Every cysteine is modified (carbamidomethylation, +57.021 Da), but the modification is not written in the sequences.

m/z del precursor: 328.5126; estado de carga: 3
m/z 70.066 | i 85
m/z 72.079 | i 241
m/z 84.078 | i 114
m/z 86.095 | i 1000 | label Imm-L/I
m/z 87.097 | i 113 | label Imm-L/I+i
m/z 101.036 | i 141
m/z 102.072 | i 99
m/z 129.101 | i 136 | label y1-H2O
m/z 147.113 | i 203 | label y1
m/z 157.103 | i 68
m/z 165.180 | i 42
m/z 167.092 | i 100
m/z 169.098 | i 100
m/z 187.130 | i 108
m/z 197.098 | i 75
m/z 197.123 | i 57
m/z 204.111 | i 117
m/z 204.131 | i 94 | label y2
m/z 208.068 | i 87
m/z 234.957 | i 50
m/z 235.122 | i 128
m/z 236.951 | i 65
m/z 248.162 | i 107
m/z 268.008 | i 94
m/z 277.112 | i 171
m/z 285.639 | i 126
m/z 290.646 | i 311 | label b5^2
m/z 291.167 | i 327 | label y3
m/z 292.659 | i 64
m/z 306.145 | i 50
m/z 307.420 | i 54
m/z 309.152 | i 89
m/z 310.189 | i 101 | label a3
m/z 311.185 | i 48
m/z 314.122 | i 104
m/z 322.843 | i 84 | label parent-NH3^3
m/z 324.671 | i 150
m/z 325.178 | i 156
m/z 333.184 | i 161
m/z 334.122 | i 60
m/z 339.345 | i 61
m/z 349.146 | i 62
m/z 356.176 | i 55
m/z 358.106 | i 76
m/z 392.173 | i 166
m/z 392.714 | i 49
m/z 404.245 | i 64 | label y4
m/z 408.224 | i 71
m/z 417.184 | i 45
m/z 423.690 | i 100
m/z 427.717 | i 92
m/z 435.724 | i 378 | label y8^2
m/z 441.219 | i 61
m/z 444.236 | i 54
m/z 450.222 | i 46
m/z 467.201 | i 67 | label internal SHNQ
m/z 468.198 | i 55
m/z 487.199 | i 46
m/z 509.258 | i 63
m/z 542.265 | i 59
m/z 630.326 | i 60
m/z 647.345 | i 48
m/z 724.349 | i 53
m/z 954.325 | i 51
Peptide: LSHNQLSGK
Estimated probability: 0.98
Formula: C41H70N14O14
Error: -3.7 ppm
Backbone bonds with an ion: 5 of 8
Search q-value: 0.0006
Precursor neutral mass: 982.516 Da
Residues the ladder does not order: S2-Q5

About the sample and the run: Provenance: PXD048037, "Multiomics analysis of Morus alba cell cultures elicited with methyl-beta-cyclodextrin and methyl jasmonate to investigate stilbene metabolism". This sample is of Morus alba origin. Digestion was done with trypsin. Setup: 6550 iFunnel Q-TOF LC/MS, CID.